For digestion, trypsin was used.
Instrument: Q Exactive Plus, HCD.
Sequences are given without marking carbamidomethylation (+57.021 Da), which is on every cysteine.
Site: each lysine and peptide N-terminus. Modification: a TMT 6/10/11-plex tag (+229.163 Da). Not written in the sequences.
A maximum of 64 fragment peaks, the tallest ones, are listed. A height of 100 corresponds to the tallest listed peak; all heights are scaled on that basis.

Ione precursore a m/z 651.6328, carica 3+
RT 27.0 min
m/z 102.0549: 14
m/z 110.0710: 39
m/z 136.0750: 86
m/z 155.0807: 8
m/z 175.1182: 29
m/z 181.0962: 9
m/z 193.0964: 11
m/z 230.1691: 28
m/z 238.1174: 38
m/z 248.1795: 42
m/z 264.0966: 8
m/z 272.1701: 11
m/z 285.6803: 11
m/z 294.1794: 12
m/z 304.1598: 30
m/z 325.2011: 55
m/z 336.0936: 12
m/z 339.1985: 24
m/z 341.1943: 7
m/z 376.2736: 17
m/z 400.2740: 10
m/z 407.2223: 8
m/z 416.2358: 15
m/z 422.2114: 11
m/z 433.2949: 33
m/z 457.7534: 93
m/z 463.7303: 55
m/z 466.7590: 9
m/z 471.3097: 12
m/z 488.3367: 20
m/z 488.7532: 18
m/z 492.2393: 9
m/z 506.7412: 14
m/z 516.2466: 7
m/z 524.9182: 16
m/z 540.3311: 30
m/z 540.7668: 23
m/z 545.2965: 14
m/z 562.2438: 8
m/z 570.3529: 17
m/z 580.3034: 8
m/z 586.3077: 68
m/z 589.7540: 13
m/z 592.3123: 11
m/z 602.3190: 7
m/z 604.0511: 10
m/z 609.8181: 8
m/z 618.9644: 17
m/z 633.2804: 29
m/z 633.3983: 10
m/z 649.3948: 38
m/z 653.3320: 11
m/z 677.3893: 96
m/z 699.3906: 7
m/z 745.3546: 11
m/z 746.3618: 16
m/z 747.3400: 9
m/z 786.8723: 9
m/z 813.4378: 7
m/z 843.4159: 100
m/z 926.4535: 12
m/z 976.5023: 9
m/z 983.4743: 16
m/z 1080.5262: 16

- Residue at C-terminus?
  Arginine, written R.

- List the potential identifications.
  GLAS[Phospho]HPGT[Phospho]PLAEEER
Reliability: 90%
Could also be: none

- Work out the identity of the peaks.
  imm E: 102.05
imm H: 110.07
int(PG): 155.08
y1: 175.12
cleaved tag: 230.17
y2: 304.16
int(PGT[Phospho]): 336.09
b5-98^2+: 339.20
b2: 400.27
b7-98^2+: 416.24
y7^2+: 422.21
y8-98^2+: 463.73
b3: 471.31
y9-98^2+: 492.24
b8-98^2+: 506.74
b4-98: 540.33
y10-98^2+: 540.77
y4: 562.24
y10^2+: 589.75
parent-98^3+: 618.96
y5: 633.28
b5-98: 677.39
y6: 746.36
y7: 843.42
y8-98: 926.45
y9-98: 983.47
y10-98: 1080.53